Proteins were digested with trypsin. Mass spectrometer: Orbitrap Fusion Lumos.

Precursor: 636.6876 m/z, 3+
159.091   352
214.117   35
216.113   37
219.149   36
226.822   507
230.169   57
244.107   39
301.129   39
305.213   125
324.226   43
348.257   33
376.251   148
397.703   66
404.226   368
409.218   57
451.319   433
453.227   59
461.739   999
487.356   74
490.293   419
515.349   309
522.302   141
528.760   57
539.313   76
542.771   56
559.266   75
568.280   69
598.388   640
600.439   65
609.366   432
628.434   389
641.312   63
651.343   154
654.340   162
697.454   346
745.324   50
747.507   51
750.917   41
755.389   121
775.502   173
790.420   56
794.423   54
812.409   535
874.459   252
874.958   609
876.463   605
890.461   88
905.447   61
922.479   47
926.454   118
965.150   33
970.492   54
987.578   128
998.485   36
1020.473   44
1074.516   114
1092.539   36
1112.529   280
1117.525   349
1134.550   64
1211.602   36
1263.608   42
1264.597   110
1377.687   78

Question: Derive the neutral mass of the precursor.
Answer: Result 1907.041 Da; calc: (m/z − 1.00728) × 3.

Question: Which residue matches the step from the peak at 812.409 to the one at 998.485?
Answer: A residue mass of 186.079, that of tryptophan (W), matches the observed gap of 186.076.

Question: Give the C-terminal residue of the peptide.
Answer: Lysine, K.

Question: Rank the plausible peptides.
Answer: [+304.2071]-AYDTGWGGVVFK[+304.2071], probability 99%

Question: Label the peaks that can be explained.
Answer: 598.39 y2, 812.41 b5, 451.32 y1, 159.09 immonium W, 697.45 y3, 1112.53 b8, 654.34 b3, 376.25 b1, 305.21 cleaved tag, 755.39 b4, 539.31 b2, 970.49 a6, 301.13 int GWG, 998.49 b6, 1211.60 b9, 214.12 int GGV, 348.26 a1